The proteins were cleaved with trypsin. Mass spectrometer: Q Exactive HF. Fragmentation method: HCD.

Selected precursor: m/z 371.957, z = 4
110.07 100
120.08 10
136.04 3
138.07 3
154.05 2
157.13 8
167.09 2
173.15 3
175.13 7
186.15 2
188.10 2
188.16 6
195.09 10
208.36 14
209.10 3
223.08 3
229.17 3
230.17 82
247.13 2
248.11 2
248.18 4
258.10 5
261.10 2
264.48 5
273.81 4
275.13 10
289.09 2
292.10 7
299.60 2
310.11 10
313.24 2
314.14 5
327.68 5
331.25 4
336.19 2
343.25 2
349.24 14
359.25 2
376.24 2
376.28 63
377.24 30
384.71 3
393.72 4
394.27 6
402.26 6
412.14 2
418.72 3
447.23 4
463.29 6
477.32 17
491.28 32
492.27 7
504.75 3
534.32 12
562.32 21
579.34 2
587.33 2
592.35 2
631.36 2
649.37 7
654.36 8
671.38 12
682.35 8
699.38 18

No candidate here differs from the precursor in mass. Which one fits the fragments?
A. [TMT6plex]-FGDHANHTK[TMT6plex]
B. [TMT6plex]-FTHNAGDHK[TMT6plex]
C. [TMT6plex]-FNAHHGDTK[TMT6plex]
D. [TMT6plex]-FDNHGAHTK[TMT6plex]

C, i.e. [TMT6plex]-FNAHHGDTK[TMT6plex]. The number of matched b and y ions is 4 for A, 2 for B, 12 for C and 5 for D.

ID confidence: high
Fragment annotation: 376.28 is y1 | 477.32 is y2 | 592.35 is y3 | 649.37 is y4 | 393.72 is y5++ | 377.24 is b1 | 491.28 is b2 | 562.32 is b3 | 699.38 is b4 | 418.72 is b5++ | 447.23 is b6++ | 504.75 is b7++ | 359.25 is y1-NH3 | 631.36 is y4-H2O | 384.71 is y5-H2O++ | 682.35 is b4-NH3 | 349.24 is a1 | 463.29 is a2 | 534.32 is a3 | 671.38 is a4 | 167.09 is internal-HG-CO | 195.09 is internal-HG | 209.10 is internal-AH | 247.13 is internal-HH-CO | 275.13 is internal-HH | 310.11 is internal-HGD | 110.07 is immonium H | 120.08 is immonium F | 230.17 is intact tag